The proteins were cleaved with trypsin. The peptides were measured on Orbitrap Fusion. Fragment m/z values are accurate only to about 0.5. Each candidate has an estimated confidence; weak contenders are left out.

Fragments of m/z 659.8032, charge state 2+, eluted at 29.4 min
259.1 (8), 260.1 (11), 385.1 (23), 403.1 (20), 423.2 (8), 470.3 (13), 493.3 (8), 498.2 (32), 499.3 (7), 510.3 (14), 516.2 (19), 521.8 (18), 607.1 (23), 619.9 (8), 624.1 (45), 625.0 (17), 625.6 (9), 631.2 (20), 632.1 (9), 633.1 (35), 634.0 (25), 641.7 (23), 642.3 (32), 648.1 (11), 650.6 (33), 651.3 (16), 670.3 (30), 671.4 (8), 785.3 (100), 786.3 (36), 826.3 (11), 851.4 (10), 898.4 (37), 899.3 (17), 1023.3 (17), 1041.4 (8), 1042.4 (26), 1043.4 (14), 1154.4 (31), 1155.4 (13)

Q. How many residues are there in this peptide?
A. It has 11 residues.

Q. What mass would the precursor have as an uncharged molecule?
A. 1317.592 Da, the result of (m/z minus 1.00728) times 2.

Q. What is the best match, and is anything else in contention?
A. EFGSLDC(cam)SYIK
Probability correct: 0.99
Next best: none

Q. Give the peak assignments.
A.
| m/z | ion |
|---|---|
| 260.1 | y2 |
| 423.2 | y3 |
| 510.3 | y4 |
| 670.3 | y5 |
| 785.3 | y6 |
| 898.4 | y7 |
| 1042.4 | y9 |
| 521.8 | y9^2 |
| 259.1 | b2-18 |
| 403.1 | b4-18 |
| 516.2 | b5-18 |
| 631.2 | b6-18 |
| 1041.4 | b9-18 |
| 1154.4 | b10-18 |
| 650.6 | parent-18^2 |
| 632.1 | b6-18 iso1 |
| 671.4 | y5 iso1 |
| 786.3 | y6 iso1 |
| 899.3 | y7 iso1 |
| 1043.4 | y9 iso1 |
| 1155.4 | b10-18 iso1 |